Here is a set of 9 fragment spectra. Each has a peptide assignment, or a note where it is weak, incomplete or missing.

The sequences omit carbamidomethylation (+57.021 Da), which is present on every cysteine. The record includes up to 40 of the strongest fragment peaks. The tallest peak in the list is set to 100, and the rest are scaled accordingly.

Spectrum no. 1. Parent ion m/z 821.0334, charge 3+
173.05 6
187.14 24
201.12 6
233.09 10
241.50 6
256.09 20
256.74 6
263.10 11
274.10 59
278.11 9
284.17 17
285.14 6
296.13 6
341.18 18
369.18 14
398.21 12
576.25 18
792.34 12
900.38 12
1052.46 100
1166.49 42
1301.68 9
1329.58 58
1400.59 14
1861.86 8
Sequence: GDTIAVDFNQAYNPYCAYNHK, probability 90%
Interpreted peaks:
173.05 6 b2
187.14 24 ?
201.12 6 ?
233.09 10 ?
241.50 6 ?
256.09 20 b3-H2O
256.74 6 ?
263.10 11 DF internal
274.10 59 b3
278.11 9 YN internal
284.17 17 y2
285.14 6 ?
296.13 6 ?
341.18 18 ?
369.18 14 b4-H2O
398.21 12 y3
576.25 18 ?
792.34 12 y6
900.38 12 ?
1052.46 100 y8
1166.49 42 y9
1301.68 9 ?
1329.58 58 y10
1400.59 14 y11
1861.86 8 ?

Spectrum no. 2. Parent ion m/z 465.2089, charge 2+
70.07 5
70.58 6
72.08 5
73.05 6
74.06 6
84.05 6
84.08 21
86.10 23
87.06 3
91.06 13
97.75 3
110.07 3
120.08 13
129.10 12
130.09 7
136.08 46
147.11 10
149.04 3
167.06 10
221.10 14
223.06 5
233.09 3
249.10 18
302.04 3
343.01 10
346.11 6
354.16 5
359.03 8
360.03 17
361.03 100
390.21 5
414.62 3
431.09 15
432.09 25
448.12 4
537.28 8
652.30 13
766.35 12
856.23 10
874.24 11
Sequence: YNDFNTR, probability 99%
Interpreted peaks:
70.07 5 ?
70.58 6 ?
72.08 5 ?
73.05 6 ?
74.06 6 immonium T
84.05 6 ?
84.08 21 ?
86.10 23 ?
87.06 3 immonium N
91.06 13 ?
97.75 3 ?
110.07 3 ?
120.08 13 immonium F
129.10 12 ?
130.09 7 ?
136.08 46 immonium Y
147.11 10 ?
149.04 3 ?
167.06 10 ?
221.10 14 ?
223.06 5 ?
233.09 3 ?
249.10 18 ?
302.04 3 ?
343.01 10 ?
346.11 6 ?
354.16 5 ?
359.03 8 ?
360.03 17 ?
361.03 100 ?
390.21 5 y3
414.62 3 ?
431.09 15 ?
432.09 25 ?
448.12 4 ?
537.28 8 y4
652.30 13 y5
766.35 12 y6
856.23 10 ?
874.24 11 ?

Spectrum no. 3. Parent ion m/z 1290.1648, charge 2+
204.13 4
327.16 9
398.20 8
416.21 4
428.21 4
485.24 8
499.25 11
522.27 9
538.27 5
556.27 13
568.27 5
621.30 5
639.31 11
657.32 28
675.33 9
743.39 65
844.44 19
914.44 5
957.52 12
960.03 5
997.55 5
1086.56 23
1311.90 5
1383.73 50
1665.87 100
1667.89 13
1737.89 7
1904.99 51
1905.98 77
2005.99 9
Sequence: SASVASATPAAPANPTVELTPELAEGK, probability 90%
Interpreted peaks:
204.13 4 y2
327.16 9 b4-H2O
398.20 8 b5-H2O
416.21 4 b5
428.21 4 ?
485.24 8 b6-H2O
499.25 11 ?
522.27 9 PAAPAN internal
538.27 5 ?
556.27 13 b7-H2O
568.27 5 ?
621.30 5 ?
639.31 11 ?
657.32 28 b8-H2O
675.33 9 b8
743.39 65 y7
844.44 19 y8
914.44 5 ?
957.52 12 y9
960.03 5 ?
997.55 5 ?
1086.56 23 y10
1311.90 5 ?
1383.73 50 y13
1665.87 100 y16
1667.89 13 ?
1737.89 7 ?
1904.99 51 y19
1905.98 77 y19 isotope
2005.99 9 ?

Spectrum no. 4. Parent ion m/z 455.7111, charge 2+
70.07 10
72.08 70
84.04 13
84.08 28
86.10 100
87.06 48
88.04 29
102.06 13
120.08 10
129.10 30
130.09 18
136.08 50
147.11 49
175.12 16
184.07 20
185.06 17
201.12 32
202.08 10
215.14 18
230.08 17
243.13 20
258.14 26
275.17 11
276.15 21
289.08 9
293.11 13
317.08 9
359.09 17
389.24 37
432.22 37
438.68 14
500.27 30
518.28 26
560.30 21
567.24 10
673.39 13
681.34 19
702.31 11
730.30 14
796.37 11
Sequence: NDYELEK, probability 99%
Interpreted peaks:
70.07 10 ?
72.08 70 ?
84.04 13 immonium E-H2O
84.08 28 immonium K-NH3
86.10 100 immonium L/I
87.06 48 a1
88.04 29 immonium D
102.06 13 immonium E
120.08 10 ?
129.10 30 y1-H2O
130.09 18 y1-NH3
136.08 50 immonium Y
147.11 49 y1
175.12 16 ?
184.07 20 ?
185.06 17 ?
201.12 32 ?
202.08 10 a2
215.14 18 EL-CO internal
230.08 17 b2
243.13 20 EL internal
258.14 26 y2-H2O
275.17 11 ?
276.15 21 y2
289.08 9 ?
293.11 13 YE internal
317.08 9 ?
359.09 17 ?
389.24 37 y3
432.22 37 ?
438.68 14 ?
500.27 30 y4-H2O
518.28 26 y4
560.30 21 ?
567.24 10 ?
673.39 13 ?
681.34 19 y5
702.31 11 ?
730.30 14 ?
796.37 11 y6

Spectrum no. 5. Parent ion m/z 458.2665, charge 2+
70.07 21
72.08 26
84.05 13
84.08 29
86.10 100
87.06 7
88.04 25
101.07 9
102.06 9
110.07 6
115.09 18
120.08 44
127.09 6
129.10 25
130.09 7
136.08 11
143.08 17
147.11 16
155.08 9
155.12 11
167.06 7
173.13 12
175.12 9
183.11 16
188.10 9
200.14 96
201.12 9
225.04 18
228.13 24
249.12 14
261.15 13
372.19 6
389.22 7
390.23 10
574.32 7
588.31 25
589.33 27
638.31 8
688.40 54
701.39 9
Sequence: NIVSIQNK, probability 99%
Interpreted peaks:
70.07 21 ?
72.08 26 immonium V
84.05 13 immonium Q-NH3
84.08 29 immonium K-NH3
86.10 100 immonium L/I
87.06 7 a1
88.04 25 ?
101.07 9 immonium Q
102.06 9 ?
110.07 6 ?
115.09 18 ?
120.08 44 ?
127.09 6 ?
129.10 25 y1-H2O
130.09 7 y1-NH3
136.08 11 ?
143.08 17 ?
147.11 16 y1
155.08 9 ?
155.12 11 ?
167.06 7 ?
173.13 12 SI-CO internal
175.12 9 ?
183.11 16 SI-H2O internal
188.10 9 ?
200.14 96 a2
201.12 9 SI internal
225.04 18 ?
228.13 24 b2
249.12 14 ?
261.15 13 y2
372.19 6 y3-NH3
389.22 7 y3
390.23 10 ?
574.32 7 ?
588.31 25 ?
589.33 27 y5
638.31 8 ?
688.40 54 y6
701.39 9 ?

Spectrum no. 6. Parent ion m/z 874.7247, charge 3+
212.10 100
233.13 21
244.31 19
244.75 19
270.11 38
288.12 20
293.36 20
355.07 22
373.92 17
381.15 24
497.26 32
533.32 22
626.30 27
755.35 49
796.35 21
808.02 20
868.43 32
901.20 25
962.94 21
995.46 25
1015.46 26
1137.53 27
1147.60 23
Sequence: EGTAPNPYYDALEWM(+15.99)IEEAHNR, probability 90%
Interpreted peaks:
212.10 100 ?
233.13 21 ?
244.31 19 ?
244.75 19 ?
270.11 38 b3-H2O
288.12 20 b3
293.36 20 ?
355.07 22 ?
373.92 17 ?
381.15 24 ?
497.26 32 y4
533.32 22 ?
626.30 27 y5
755.35 49 y6
796.35 21 ?
808.02 20 ?
868.43 32 y7
901.20 25 ?
962.94 21 ?
995.46 25 ?
1015.46 26 y8
1137.53 27 ?
1147.60 23 ?

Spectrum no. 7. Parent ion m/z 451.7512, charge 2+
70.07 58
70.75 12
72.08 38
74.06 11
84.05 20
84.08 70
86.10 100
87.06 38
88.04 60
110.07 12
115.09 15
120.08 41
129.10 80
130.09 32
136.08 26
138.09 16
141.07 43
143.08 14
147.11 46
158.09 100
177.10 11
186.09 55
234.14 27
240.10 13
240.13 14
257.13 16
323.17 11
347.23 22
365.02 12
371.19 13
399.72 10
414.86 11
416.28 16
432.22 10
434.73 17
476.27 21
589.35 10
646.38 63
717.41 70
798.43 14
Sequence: NAAGIELSK, probability 99%
Interpreted peaks:
70.07 58 ?
70.75 12 ?
72.08 38 ?
74.06 11 ?
84.05 20 immonium E-H2O
84.08 70 immonium K-NH3
86.10 100 immonium L/I
87.06 38 a1
88.04 60 ?
110.07 12 ?
115.09 15 AA-CO internal
120.08 41 ?
129.10 80 y1-H2O
130.09 32 y1-NH3
136.08 26 ?
138.09 16 ?
141.07 43 ?
143.08 14 AA internal
147.11 46 y1
158.09 100 a2
177.10 11 ?
186.09 55 b2
234.14 27 y2
240.10 13 b3-NH3
240.13 14 ?
257.13 16 b3
323.17 11 ?
347.23 22 y3
365.02 12 ?
371.19 13 AGIE internal
399.72 10 ?
414.86 11 ?
416.28 16 ?
432.22 10 ?
434.73 17 ?
476.27 21 y4
589.35 10 y5
646.38 63 y6
717.41 70 y7
798.43 14 ?

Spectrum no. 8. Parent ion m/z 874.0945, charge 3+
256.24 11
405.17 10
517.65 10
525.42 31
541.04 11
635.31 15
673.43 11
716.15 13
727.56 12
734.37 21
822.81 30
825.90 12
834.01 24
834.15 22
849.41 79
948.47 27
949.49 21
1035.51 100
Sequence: IDKTEINNTDEVNVSVDVTNSGTR, probability 60%
Interpreted peaks:
256.24 11 ?
405.17 10 ?
517.65 10 ?
525.42 31 ?
541.04 11 ?
635.31 15 y6
673.43 11 ?
716.15 13 ?
727.56 12 ?
734.37 21 y7
822.81 30 ?
825.90 12 ?
834.01 24 ?
834.15 22 ?
849.41 79 y8
948.47 27 y9
949.49 21 ?
1035.51 100 y10

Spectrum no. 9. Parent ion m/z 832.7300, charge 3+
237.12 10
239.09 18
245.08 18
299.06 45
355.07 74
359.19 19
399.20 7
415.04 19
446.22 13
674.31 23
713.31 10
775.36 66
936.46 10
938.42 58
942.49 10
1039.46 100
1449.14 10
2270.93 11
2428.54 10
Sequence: LNGTTNEIVGTDEITYTNNSPDK, probability 90%
Interpreted peaks:
237.12 10 ?
239.09 18 ?
245.08 18 DE internal
299.06 45 ?
355.07 74 ?
359.19 19 y3
399.20 7 ?
415.04 19 ?
446.22 13 y4
674.31 23 y6
713.31 10 b7-NH3
775.36 66 y7
936.46 10 ?
938.42 58 y8
942.49 10 b9
1039.46 100 y9
1449.14 10 ?
2270.93 11 ?
2428.54 10 ?

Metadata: Source species: Flavobacterium johnsoniae. For digestion, trypsin was used. Measured on Q Exactive Plus. Note that fragments of known charge are reported as if singly charged.